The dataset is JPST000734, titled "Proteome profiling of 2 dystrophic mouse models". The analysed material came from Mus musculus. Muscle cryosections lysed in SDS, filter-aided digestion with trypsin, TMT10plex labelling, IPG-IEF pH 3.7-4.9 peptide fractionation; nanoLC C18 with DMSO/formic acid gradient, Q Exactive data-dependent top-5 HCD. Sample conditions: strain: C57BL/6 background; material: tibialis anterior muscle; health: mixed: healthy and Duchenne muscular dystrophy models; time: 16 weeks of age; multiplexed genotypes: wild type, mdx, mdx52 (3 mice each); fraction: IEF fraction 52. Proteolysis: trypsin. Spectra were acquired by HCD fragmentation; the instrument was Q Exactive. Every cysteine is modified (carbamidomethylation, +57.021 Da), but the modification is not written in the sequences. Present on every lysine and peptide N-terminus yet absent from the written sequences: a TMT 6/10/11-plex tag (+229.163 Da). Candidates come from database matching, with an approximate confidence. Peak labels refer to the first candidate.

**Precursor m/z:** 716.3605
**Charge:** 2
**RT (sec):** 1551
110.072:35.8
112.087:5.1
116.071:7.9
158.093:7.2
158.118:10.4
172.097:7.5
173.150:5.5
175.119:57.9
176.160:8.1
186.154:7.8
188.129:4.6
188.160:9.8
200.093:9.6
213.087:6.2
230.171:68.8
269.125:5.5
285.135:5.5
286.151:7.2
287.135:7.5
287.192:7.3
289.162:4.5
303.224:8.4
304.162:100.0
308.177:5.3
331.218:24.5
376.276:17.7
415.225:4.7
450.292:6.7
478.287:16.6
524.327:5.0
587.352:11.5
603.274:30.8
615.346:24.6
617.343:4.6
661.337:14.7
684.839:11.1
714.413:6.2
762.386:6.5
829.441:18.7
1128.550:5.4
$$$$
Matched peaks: 175.12: y1; 304.16: y2; 603.27: y5; 331.22: b1; 478.29: b2; 615.35: b3; 714.41: b4; 829.44: b5; 415.23: b5^2; 1128.55: b8; 158.09: y1-NH3; 286.15: y2-H2O; 287.14: y2-NH3; 303.22: a1; 450.29: a2; 587.35: a3; 213.09: PD internal; 285.14: FH internal; 110.07: immonium H; 112.09: immonium R-NH3; 230.17: cleaved tag
Candidate: TFHVDSPDER [firm, 99%]
PTMs: only the fixed ones
Chemical formula: C59[13C]4H95N16[15N]O21
Error: +5.0 ppm
Explained intensity: 75%
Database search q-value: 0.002
Protein: RAC-beta serine/threonine-protein kinase (Akt2, Q60823)
Protein positions: 87-96
Organism: Mus musculus
Observed mass: 1430.706 Da
Order not shown by the fragments: S6-D8